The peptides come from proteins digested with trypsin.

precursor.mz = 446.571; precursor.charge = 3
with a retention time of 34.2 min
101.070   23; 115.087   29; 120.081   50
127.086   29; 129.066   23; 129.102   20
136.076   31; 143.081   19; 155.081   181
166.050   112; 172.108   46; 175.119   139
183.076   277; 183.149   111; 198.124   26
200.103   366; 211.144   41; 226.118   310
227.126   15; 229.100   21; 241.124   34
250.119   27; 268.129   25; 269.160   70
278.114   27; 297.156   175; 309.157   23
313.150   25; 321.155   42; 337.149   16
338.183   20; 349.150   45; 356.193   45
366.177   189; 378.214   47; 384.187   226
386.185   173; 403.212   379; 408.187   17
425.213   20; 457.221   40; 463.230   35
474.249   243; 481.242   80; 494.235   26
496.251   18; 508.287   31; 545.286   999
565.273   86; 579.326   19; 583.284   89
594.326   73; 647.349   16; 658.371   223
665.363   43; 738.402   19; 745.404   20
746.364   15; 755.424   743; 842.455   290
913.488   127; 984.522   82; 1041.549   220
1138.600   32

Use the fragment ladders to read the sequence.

Precursor at m/z 446.571 and 3+, hence neutral mass 1336.691 Da.

Here is the y series, read from the C-terminus and starting from water plus a proton (19.018):
y1 175.119: +156.101 = R
y3 403.212: +228.093 = maybe D + L/I, or E + V, or M + P, or N + N; order not shown
y4 474.249: +71.037 = A
y5 545.286: +71.037 = A
y6 658.371: +113.085 = L/I
y7 755.424: +97.053 = P
y8 842.455: +87.031 = S
y9 913.488: +71.033 = A
y10 984.522: +71.034 = A
y11 1041.549: +57.027 = G
y12 1138.600: +97.051 = P
Step from the final y ion to the whole peptide (MH+): 199.10 = maybe A + Q; order not shown

b-ion ladder, read starting at the N-terminus, from a single proton (1.007):
b2 200.103: +199.096 = maybe A + Q; order not shown
b3 297.156: +97.053 = P
b? 425.213: +128.057 = maybe Q, or A + G; order not shown
b? 496.251: +71.038 = A
b? 583.284: +87.033 = S

Putting the steps together: <199.096>PGAASPLAA<228.093>R. This is not a full sequence. L = Leu or Ile.

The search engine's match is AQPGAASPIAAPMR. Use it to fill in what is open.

AQ accounts for the 199.096 gap (calc. 199.096).
PM accounts for the 228.093 gap (calc. 228.093).
Whole peptide: calculated 1336.692 Da, measured 1336.691.

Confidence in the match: 99%
Matched peaks: Q immonium (101.070) | int AA-CO (115.087) | int PG-CO (127.086) | int GA (129.066) | int AA (143.081) | int PG (155.081) | a2 (172.108) | y1 (175.119) | b2-NH3 (183.076) | int PI-CO (183.149) | int QP-CO (198.124) | b2 (200.103) | int PI (211.144) | int QP (226.118) | int PM (229.100) | a3 (269.160) | b3 (297.156) | b4-NH3 (337.149) | y7²⁺ (378.214) | int PGAAS (384.187) | y3-NH3 (386.185) | y3 (403.212) | b5-NH3 (408.187) | b5 (425.213) | y4-NH3 (457.221) | y4 (474.249) | int PGAASP (481.242) | b6 (496.251) | y5 (545.286) | b7-H2O (565.273) | b7 (583.284) | y6 (658.371) | y7-NH3 (738.402) | y7 (755.424) | y8 (842.455) | y9 (913.488) | y10 (984.522) | y11 (1041.549) | y12 (1138.600)